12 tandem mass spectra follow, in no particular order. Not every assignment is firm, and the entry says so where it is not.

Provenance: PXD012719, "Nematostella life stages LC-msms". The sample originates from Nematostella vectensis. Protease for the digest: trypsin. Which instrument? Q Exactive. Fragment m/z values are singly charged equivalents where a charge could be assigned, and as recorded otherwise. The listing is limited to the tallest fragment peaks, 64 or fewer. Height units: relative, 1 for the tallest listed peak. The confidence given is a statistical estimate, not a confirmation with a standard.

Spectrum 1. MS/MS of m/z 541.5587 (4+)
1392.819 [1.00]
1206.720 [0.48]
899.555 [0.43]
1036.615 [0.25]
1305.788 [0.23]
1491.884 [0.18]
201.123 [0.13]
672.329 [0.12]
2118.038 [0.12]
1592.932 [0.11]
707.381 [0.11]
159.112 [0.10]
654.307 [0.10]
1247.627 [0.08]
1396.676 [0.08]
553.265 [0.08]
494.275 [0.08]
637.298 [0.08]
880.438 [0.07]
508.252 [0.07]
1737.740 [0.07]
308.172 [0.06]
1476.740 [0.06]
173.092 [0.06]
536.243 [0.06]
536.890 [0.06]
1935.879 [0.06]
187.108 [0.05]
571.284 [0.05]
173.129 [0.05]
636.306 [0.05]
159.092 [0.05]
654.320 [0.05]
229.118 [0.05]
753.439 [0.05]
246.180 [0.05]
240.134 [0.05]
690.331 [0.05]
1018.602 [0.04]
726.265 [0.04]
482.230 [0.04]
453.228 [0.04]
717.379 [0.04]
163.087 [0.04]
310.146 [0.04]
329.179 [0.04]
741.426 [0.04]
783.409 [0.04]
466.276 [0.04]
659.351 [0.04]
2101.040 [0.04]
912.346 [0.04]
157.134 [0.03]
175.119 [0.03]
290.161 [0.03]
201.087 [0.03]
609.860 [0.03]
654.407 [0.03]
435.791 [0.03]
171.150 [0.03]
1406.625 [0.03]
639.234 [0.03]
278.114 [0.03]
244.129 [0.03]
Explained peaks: 1392.819 y13 | 1206.720 y11 | 899.555 y8 | 1036.615 y9 | 1305.788 y12 | 1491.884 y14 | 201.123 int. TV | 672.329 b7 | 1592.932 y15 | 159.112 int. VS-CO | 1247.627 b13-NH3 | 308.172 int. GIH | 173.092 int. AT | 187.108 int. VS | 571.284 b6 | 173.129 int. TV-CO | 654.320 b7-H2O | 229.118 int. VE | 246.180 y2 | 240.134 b2-H2O | 1018.602 y9-H2O | 482.230 b5-H2O | 329.179 b3 | 244.129 int. SVG
Likeliest peptide: EKANGATVSVGIHPSKVEIVK, good, 90%
Elemental formula: C95H163N27O30; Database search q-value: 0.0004; From protein: KOW domain-containing protein (NEMVEDRAFT_v1g236320, A7RGT2)

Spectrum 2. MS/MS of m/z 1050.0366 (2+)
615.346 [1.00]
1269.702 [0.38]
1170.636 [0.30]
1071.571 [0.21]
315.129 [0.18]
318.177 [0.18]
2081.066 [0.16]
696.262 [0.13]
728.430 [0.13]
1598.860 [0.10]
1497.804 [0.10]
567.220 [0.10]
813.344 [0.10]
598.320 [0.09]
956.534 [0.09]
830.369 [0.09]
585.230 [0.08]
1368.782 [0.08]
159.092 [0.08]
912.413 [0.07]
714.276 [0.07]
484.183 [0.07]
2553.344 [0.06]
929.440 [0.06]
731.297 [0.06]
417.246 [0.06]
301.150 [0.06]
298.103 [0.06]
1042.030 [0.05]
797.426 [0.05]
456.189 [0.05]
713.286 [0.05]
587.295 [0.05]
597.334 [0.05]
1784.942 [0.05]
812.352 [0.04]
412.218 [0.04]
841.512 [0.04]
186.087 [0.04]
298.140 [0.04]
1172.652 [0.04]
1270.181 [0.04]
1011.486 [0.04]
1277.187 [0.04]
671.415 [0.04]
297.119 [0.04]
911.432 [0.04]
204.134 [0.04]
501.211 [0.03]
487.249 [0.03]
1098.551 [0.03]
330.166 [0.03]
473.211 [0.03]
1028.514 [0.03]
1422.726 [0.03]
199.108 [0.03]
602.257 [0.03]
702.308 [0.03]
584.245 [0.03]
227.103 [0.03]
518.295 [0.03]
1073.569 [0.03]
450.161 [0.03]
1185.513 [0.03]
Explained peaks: 615.346 y6 | 1269.702 y12 | 1170.636 y11 | 1071.571 y10 | 315.129 b3 | 318.177 y3 | 728.430 y7 | 1598.860 y15 | 1497.804 y14 | 813.344 b7-NH3 | 598.320 y6-NH3 | 956.534 y9 | 830.369 b7 | 585.230 b5-NH3 | 1368.782 y13 | 159.092 imm W | 912.413 b8-NH3 | 714.276 b6-NH3 | 484.183 b4-NH3 | 929.440 b8 | 731.297 b6 | 417.246 y4 | 301.150 y3-NH3 | 298.103 b3-NH3 | 713.286 b6-H2O | 597.334 y6-H2O | 1784.942 y16 | 812.352 b7-H2O | 412.218 int. PTVN | 841.512 y8 | 186.087 b2 | 1011.486 b9-NH3 | 297.119 b3-H2O | 911.432 b8-H2O | 204.134 y2 | 501.211 b4 | 330.166 int. TEV | 473.211 a4 | 1028.514 b9 | 199.108 int. PT | 602.257 b5 | 584.245 b5-H2O | 518.295 y5
Likeliest peptide: QGEWTEVVVDDLLPTVNGK, firm, 99%
Elemental formula: C93H147N23O32; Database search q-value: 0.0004; From protein: Calpain-6 (NEMVEDRAFT_v1g191580, A7SN59)

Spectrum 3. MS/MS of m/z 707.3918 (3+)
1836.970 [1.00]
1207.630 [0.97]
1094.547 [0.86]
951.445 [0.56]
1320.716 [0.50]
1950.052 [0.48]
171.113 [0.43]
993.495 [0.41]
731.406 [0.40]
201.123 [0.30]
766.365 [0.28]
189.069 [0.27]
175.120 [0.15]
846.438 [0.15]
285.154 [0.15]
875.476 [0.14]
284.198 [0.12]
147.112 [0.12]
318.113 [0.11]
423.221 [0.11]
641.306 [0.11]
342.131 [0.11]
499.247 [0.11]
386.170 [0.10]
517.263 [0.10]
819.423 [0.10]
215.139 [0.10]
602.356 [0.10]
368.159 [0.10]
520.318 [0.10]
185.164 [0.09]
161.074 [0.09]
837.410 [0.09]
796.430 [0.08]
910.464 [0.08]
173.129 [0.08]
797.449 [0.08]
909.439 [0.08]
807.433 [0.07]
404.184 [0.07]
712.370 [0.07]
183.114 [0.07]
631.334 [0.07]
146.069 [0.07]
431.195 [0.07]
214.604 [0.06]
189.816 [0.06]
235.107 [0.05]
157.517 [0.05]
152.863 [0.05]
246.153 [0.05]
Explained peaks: 1836.970 y17 | 1207.630 y10 | 1094.547 y9 | 1320.716 y11 | 1950.052 y18 | 171.113 b2 | 993.495 y8 | 731.406 y6 | 201.123 int. LS | 846.438 y7 | 875.476 y16^2 | 284.198 b3 | 147.112 y1 | 215.139 int. LT | 602.356 y5 | 796.430 y14^2 | 910.464 y17-NH3^2 | 173.129 int. LS-CO | 183.114 int. LS-H2O
Likeliest peptide: GILSGTSALLLTFDEAEVRK, firm, 99%
Elemental formula: C94H158N24O31; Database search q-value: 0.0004; From protein: Vinculin (NEMVEDRAFT_v1g245872, A7SKI3)

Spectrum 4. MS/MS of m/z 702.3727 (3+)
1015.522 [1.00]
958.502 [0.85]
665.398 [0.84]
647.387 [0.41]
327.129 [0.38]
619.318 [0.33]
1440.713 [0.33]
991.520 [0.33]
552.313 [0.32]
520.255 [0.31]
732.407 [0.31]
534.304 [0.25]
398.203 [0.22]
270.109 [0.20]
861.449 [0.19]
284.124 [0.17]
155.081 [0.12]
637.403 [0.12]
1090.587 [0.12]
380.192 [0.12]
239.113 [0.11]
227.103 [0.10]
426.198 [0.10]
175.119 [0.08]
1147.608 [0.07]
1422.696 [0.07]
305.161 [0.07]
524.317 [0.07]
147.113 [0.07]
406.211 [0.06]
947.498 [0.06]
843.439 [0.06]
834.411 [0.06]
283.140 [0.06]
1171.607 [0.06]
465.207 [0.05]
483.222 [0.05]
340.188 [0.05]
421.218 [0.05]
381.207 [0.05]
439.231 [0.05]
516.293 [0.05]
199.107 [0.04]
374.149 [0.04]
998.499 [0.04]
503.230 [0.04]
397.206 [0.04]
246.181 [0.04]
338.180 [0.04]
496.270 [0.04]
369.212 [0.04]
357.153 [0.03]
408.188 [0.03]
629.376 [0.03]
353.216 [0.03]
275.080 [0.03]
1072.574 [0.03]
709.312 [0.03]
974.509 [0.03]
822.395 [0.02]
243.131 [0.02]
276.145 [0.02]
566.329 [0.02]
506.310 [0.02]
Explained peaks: 1015.522 y9 | 958.502 y8 | 665.398 b6 | 647.387 b6-H2O | 327.129 int. PGDG | 619.318 y5 | 1440.713 y14 | 991.520 b10 | 552.313 b5 | 520.255 y4 | 732.407 y6 | 534.304 b5-H2O | 270.109 int. PGD | 861.449 y7 | 284.124 int. GPE | 155.081 int. PG | 637.403 a6 | 1090.587 b11 | 239.113 b2 | 227.103 int. PE | 426.198 int. PGDGV | 1147.608 b12 | 1422.696 y14-H2O | 524.317 a5 | 147.113 y1 | 406.211 y3 | 843.439 y7-H2O | 1171.607 y11 | 483.222 int. PGDGVG | 340.188 int. PEL | 421.218 b4-H2O | 439.231 b4 | 199.107 int. PE-CO | 374.149 int. VNC[Carbamidomethyl] | 998.499 y9-NH3 | 503.230 y4-NH3 | 397.206 int. GPEL | 246.181 y2 | 338.180 b3 | 275.080 int. NC[Carbamidomethyl] | 1072.574 b11-H2O
Likeliest peptide: HTVTLIPGDGVGPELVNC[Carbamidomethyl]VK, firm, 99%
Elemental formula: C92H153N25O29S; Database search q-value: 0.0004; From protein: Isocitrate dehydrogenase [NAD] subunit, mitochondrial (NEMVEDRAFT_v1g173016, A7SPW9)

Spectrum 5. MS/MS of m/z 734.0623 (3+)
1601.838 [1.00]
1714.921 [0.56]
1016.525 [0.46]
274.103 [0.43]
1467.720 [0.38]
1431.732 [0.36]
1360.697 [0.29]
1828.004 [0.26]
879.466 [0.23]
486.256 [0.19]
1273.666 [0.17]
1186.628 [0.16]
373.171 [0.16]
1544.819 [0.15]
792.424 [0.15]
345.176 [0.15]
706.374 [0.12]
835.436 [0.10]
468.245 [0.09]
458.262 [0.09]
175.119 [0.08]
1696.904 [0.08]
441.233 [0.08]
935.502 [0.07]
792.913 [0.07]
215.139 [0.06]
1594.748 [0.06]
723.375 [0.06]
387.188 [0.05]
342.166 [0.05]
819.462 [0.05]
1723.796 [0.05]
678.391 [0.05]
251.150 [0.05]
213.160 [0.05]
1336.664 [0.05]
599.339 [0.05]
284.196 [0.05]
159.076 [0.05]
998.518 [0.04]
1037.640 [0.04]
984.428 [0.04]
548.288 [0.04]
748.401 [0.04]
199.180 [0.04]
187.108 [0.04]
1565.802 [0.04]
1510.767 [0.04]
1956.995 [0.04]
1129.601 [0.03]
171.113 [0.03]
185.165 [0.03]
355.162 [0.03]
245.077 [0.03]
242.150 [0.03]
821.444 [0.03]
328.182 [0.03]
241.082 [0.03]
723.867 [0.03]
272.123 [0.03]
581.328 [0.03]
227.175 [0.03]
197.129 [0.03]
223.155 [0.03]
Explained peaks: 1601.838 y16 | 1714.921 y17 | 1016.525 y9 | 274.103 b3 | 1431.732 y14 | 1360.697 y13 | 1828.004 y18 | 879.466 y8 | 486.256 b5 | 1273.666 y12 | 1186.628 y11 | 373.171 b4 | 1544.819 y15 | 345.176 a4 | 468.245 b5-H2O | 458.262 a5 | 175.119 y1 | 1696.904 y17-H2O | 792.913 y16-NH3^2 | 678.391 y6 | 251.150 int. IH | 213.160 int. VL | 599.339 b6 | 284.196 int. LIG | 159.076 b2 | 998.518 y9-H2O | 199.180 int. LI-CO | 1129.601 y10 | 171.113 int. IG | 185.165 int. VL-CO | 355.162 b4-H2O | 242.150 int. GLA | 272.123 int. GDV | 581.328 b6-H2O | 227.175 int. LI | 223.155 int. IH-CO
Likeliest peptide: TGDVLIGLASSGIHSNGFSLVR, firm, 99%
Elemental formula: C96H158N28O31; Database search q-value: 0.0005; From protein: Trifunctional purine biosynthetic protein adenosine-3 (NEMVEDRAFT_v1g114087, A7SD96)

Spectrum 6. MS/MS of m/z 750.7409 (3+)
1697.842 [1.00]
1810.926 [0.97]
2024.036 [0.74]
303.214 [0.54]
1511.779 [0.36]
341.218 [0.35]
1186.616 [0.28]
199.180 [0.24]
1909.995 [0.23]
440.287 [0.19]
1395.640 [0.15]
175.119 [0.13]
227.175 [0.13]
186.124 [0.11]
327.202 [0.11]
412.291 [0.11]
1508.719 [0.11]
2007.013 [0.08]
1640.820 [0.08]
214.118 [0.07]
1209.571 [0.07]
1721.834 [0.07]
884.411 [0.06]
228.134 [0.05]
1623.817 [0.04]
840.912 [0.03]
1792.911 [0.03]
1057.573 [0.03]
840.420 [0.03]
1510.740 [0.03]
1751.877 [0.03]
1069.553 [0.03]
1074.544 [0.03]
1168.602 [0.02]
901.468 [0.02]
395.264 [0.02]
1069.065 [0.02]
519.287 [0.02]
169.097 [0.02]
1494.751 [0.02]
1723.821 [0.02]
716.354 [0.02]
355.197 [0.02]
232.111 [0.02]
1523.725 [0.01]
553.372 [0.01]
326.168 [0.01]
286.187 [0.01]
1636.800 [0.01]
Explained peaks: 1697.842 y15 | 1810.926 y16 | 2024.036 y18 | 303.214 y2 | 1511.779 y13 | 341.218 b3 | 1186.616 y10 | 199.180 a2 | 1909.995 y17 | 440.287 b4 | 175.119 y1 | 227.175 b2 | 186.124 int. NV-CO | 327.202 int. INV | 412.291 a4 | 2007.013 y18-NH3 | 1640.820 y14 | 214.118 int. NV | 228.134 int. IN | 840.912 y15-NH3^2 | 1792.911 y16-H2O | 1057.573 y9 | 840.420 y15-H2O^2 | 1168.602 y10-H2O | 901.468 y8 | 1069.065 y19^2 | 519.287 y4 | 1494.751 y13-NH3 | 553.372 b5 | 326.168 int. PID | 286.187 y2-NH3
Likeliest peptide: IINVIGEPIDERGPVETDKR, firm, 99%
Elemental formula: C97H164N28O33; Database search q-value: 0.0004; From protein: ATP synthase subunit beta (NEMVEDRAFT_v1g230667, A7SPP0)

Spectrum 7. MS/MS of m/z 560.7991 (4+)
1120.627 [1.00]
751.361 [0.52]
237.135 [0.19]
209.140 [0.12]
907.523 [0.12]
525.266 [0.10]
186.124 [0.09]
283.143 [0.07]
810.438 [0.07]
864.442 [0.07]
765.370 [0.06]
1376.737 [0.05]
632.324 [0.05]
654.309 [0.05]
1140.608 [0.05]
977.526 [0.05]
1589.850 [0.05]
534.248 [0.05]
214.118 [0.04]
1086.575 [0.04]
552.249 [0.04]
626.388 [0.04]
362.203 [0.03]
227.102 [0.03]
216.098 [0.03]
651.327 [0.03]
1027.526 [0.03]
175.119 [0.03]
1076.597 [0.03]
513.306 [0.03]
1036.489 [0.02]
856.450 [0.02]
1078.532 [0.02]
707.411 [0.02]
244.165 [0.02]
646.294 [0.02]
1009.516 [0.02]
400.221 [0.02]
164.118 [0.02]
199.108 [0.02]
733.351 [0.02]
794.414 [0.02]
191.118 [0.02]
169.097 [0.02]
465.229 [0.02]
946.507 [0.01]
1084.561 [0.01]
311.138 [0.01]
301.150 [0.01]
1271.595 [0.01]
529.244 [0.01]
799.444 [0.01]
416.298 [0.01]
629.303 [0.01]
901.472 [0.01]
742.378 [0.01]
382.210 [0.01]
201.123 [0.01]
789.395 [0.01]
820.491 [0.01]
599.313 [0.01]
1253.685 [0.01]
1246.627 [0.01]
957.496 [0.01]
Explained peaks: 751.361 y7 | 237.135 b2 | 209.140 a2 | 525.266 y5 | 186.124 int. VN-CO | 864.442 b8 | 765.370 b7 | 1376.737 b13 | 632.324 b12^2 | 654.309 y6 | 977.526 y9 | 1589.850 y15 | 534.248 b5-H2O | 214.118 int. VN | 362.203 y4 | 227.102 int. PE | 216.098 int. GGT | 651.327 b6 | 1076.597 y10 | 1036.489 b10 | 400.221 int. SVNV | 199.108 int. PE-CO | 733.351 y7-H2O | 465.229 b4 | 301.150 int. SVN | 529.244 int. PMSVN | 1246.627 b12-NH3
Likeliest peptide: HVPMSVNVGDKVLLPEYGGTK, firm, 99%
Elemental formula: C100H162N26O30S; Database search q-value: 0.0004; From protein: 10 kDa heat shock protein, mitochondrial (NEMVEDRAFT_v1g178050, A7RHS8)

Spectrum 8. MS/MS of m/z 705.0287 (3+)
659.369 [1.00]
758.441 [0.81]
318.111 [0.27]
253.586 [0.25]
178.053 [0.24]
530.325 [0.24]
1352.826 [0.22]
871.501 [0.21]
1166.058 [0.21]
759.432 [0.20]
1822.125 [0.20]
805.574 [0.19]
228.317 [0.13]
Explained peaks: 659.369 y5 | 758.441 y6 | 318.111 b3 | 530.325 y4
Likeliest peptide: ADMIDDPELLELVELELR, tentative, 60%

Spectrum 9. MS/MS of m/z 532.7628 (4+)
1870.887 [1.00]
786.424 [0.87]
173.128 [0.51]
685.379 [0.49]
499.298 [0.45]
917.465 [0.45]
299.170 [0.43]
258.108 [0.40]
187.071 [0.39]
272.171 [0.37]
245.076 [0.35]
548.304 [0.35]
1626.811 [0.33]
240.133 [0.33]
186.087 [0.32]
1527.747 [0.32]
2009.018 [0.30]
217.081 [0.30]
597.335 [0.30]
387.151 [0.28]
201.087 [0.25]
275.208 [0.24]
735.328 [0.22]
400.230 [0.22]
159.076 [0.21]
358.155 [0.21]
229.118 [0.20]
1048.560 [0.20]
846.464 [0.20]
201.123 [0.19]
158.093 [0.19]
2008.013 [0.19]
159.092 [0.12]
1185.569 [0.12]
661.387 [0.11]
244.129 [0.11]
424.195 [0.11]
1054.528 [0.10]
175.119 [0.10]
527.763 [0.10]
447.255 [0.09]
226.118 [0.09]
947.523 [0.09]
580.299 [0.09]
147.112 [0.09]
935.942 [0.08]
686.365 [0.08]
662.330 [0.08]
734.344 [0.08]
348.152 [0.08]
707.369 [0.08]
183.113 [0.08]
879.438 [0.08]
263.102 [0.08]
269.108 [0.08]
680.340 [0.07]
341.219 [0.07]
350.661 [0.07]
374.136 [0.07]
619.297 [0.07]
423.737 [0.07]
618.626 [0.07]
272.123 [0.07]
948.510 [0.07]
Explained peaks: 1870.887 y15 | 786.424 y6 | 173.128 int. SI-CO | 685.379 y5 | 499.298 y4 | 917.465 y7 | 272.171 y2 | 245.076 int. DE | 1626.811 y13 | 240.133 b3-H2O | 1527.747 y12 | 217.081 int. DE-CO | 400.230 y3 | 229.118 int. ID | 201.123 int. SI | 158.093 y1-NH3 | 159.092 imm W | 1185.569 y9 | 244.129 int. DK | 1054.528 y8 | 175.119 y1 | 527.763 y8^2 | 226.118 int. QP | 935.942 y15^2 | 183.113 int. SI-H2O | 269.108 int. MH
Likeliest peptide: GSIDEVDKVMHMTWVQPR, firm, 99%
Elemental formula: C92H146N26O28S2; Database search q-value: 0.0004; From protein: 26S proteasome non-ATPase regulatory subunit 13 (NEMVEDRAFT_v1g79078, A7RF73)

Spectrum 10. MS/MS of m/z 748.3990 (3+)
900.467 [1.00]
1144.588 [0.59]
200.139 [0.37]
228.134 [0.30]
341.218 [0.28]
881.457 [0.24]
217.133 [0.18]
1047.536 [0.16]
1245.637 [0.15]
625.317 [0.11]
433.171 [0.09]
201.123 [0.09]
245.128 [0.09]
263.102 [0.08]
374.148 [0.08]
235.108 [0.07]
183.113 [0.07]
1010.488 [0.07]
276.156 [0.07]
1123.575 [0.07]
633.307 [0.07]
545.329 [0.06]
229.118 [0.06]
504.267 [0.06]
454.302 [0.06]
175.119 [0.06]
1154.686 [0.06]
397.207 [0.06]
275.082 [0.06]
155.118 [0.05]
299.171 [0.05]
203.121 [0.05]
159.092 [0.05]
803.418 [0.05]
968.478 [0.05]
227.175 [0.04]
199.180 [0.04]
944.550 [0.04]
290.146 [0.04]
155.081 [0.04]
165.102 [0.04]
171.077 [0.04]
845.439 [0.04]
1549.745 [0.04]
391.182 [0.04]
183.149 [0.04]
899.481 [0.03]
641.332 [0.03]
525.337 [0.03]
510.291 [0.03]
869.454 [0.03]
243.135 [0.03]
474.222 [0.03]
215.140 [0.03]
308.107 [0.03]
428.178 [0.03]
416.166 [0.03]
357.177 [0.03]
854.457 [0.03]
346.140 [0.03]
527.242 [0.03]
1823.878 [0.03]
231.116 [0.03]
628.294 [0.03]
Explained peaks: 900.467 y8 | 1144.588 y10 | 200.139 a2 | 228.134 b2 | 341.218 b3 | 217.133 int. PF-CO | 1047.536 y9 | 1245.637 y11 | 625.317 int. PGIEID | 201.123 int. VT | 245.128 int. PF | 183.113 int. VT-H2O | 276.156 y2 | 633.307 y5 | 229.118 int. EV | 504.267 y4 | 454.302 b4 | 397.207 int. PGIE | 803.418 y7 | 227.175 int. IL | 199.180 int. IL-CO | 155.081 int. PG | 391.182 y3 | 899.481 b9 | 641.332 int. PFPGIE | 525.337 b5 | 510.291 int. PGIEI | 243.135 int. IE | 215.140 int. IE-CO
Likeliest peptide: NILIATGSEVTPFPGIEIDEK, firm, 99%
Elemental formula: C101H163N23O34; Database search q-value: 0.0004; From protein: Dihydrolipoyl dehydrogenase (NEMVEDRAFT_v1g177276, A7RFT6)

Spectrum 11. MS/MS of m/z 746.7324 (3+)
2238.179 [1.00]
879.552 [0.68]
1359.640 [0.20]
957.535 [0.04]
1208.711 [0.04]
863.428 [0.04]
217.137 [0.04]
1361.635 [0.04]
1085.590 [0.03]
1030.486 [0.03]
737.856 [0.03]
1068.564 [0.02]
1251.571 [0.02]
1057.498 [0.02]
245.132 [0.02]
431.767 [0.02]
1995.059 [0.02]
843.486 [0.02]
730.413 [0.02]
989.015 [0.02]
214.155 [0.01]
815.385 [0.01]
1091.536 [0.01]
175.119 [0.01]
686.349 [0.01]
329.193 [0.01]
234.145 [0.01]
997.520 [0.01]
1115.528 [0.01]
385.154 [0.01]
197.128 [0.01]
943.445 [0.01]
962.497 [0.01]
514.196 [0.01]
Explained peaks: 2238.179 precursor | 879.552 y8 | 1359.640 b12 | 1208.711 y11 | 217.137 a2 | 1030.486 b9 | 245.132 b2 | 431.767 y8-NH3^2 | 989.015 y18-NH3^2 | 175.119 y1 | 329.193 y3
Likeliest peptide: MIMATNRPDTLDPALLRPGR, good, 90%
Elemental formula: C95H164N30O28S2; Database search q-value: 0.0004; From protein: AAA+ ATPase domain-containing protein (NEMVEDRAFT_v1g215693, A7SQ60)

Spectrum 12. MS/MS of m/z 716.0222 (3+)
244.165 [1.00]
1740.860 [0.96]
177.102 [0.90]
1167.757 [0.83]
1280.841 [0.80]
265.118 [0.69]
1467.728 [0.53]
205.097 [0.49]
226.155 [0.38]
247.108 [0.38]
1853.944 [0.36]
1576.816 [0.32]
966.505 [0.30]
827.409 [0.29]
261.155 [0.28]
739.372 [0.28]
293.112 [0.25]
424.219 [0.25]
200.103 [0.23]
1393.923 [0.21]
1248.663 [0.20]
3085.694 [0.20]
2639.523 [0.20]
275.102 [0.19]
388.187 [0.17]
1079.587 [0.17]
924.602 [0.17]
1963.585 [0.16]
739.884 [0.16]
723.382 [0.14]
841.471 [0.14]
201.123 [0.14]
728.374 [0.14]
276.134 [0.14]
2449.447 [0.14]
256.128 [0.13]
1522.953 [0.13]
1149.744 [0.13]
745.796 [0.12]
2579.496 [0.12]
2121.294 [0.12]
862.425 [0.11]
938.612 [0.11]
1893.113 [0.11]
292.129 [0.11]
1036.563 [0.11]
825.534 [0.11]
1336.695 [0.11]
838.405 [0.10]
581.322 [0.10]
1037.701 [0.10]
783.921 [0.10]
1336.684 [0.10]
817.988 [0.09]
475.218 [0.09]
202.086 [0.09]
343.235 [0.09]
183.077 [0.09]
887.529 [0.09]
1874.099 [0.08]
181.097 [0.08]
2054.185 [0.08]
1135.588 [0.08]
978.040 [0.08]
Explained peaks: 1740.860 y14 | 265.118 a2 | 1467.728 y11 | 1853.944 y15 | 966.505 y7 | 261.155 y2 | 293.112 b2 | 424.219 y3 | 275.102 b2-H2O | 388.187 b3-H2O | 1079.587 y8 | 723.382 y5 | 862.425 y14-NH3^2 | 1336.695 y10 | 838.405 y6 | 475.218 b4-H2O
Likeliest peptide: EYLSSVMEQIKDWLYNK, firm, 99%
Elemental formula: C98H148N22O30S; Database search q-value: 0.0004; From protein: Mitotic spindle assembly checkpoint protein MAD2A (NEMVEDRAFT_v1g235892, A7SSG0)